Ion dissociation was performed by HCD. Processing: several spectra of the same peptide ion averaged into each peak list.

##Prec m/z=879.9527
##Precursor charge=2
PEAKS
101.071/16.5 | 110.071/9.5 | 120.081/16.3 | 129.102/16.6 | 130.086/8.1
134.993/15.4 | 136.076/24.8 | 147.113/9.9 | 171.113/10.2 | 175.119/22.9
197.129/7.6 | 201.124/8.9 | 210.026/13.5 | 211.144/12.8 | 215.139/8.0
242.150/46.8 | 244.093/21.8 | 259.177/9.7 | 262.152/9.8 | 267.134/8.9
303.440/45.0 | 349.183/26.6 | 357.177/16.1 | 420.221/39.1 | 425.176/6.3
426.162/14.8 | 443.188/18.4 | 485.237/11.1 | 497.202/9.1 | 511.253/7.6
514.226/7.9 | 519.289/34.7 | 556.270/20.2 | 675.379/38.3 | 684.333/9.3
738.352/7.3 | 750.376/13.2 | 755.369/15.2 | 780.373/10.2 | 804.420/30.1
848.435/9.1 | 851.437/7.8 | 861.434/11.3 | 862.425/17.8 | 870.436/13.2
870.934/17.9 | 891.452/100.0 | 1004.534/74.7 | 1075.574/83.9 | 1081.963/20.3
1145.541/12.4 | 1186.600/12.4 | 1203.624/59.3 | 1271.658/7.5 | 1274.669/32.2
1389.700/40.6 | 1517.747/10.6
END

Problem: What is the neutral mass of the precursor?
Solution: 1757.891 Da, i.e. (m/z − 1.00728) × 2.

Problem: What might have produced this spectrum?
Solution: GAIQDAQALSEGVVASSR [0.99]

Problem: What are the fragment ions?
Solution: 101.071 is a2, 171.113 is int. VA, 175.119 is y1, 201.124 is int. LS, 242.150 is b3, 244.093 is int. QD, 262.152 is y2, 349.183 is y3, 357.177 is int. IQD, 420.221 is y4, 443.188 is int. QDAQ, 485.237 is b5, 519.289 is y5, 556.270 is b6, 675.379 is y7, 684.333 is b7, 750.376 is y15-H2O²⁺, 755.369 is b8, 804.420 is y8, 851.437 is y17²⁺, 891.452 is y9, 1004.534 is y10, 1075.574 is y11, 1186.600 is y12-NH3, 1203.624 is y12, 1274.669 is y13, 1389.700 is y14, 1517.747 is y15

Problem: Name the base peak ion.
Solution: For m/z 891.452, the assignment is y9: the last 9 residues (SEGVVASSR), charge 1+.